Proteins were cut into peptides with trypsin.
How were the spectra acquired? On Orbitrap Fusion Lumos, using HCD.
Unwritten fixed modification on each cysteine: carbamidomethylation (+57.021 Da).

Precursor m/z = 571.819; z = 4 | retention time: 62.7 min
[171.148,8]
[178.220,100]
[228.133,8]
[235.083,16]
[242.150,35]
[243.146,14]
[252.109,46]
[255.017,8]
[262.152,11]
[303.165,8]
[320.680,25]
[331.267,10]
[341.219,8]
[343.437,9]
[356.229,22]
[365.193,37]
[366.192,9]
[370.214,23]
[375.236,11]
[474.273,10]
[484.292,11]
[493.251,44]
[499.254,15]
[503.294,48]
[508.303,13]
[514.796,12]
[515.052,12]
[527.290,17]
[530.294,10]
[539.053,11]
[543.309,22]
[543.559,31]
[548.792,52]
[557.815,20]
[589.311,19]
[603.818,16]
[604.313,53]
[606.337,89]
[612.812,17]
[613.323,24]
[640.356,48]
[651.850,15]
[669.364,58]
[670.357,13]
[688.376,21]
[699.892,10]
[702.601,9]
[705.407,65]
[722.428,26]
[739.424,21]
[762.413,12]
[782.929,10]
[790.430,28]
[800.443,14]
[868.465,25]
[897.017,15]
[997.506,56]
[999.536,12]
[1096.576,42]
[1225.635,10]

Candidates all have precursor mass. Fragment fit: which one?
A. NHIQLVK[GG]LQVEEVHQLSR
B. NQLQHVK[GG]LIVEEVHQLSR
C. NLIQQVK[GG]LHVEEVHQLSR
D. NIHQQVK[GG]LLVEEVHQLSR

The answer is A, NHIQLVK[GG]LQVEEVHQLSR. Matches (b and y ions) = 22 for A, 14 for B, 16 for C and 17 for D.

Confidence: 0.99
Peak assignments: 262.152 (y2); 375.236 (y3); 503.294 (y4); 640.356 (y5); 320.680 (y5(2+)); 739.424 (y6); 370.214 (y6(2+)); 868.465 (y7); 997.506 (y8); 499.254 (y8(2+)); 1096.576 (y9); 548.792 (y9(2+)); 366.192 (y9(3+)); 669.364 (y11(2+)); 790.430 (y12(2+)); 527.290 (y12(3+)); 543.309 (y17(4+)); 252.109 (b2); 365.193 (b3); 493.251 (b4); 606.337 (b5); 705.407 (b6); 474.273 (b7(2+)); 243.146 (y4-H2O(2+)); 603.818 (y10-H2O(2+)); 604.313 (y10-NH3(2+)); 235.083 (b2-NH3); 589.311 (b5-NH3); 688.376 (b6-NH3); 699.892 (b11-H2O(2+)); 228.133 (internal-QV); 242.150 (internal-IQ); 341.219 (internal-QLV); 356.229 (internal-K[GG]L); 543.559 (y17(4+) isotope)